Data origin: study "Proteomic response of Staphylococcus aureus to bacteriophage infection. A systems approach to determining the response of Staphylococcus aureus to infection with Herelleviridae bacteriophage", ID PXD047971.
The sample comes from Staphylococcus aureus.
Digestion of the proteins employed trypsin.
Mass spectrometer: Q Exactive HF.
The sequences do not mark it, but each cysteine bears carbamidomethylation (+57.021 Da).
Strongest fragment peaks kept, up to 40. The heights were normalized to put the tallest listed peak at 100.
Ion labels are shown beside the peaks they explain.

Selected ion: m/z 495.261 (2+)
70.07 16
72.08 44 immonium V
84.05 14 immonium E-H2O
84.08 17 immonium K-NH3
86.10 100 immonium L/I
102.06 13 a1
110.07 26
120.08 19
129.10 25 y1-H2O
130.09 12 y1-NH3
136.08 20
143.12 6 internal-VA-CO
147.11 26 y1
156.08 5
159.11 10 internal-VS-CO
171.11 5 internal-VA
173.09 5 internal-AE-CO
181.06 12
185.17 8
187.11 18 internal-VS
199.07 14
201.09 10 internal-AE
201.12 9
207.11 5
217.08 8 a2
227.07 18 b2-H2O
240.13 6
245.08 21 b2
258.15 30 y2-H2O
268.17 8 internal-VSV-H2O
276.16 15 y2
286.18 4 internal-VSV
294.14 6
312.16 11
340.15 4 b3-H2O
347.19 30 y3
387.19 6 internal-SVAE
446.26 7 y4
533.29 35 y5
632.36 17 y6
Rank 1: EDIVSVAEK
Probability: 0.99
Formula: C42H72N10O17 | Explained intensity: 76% | Bond coverage: 7 of 8 | Observed mass: 988.507 Da | Order not shown by the fragments: E1-D2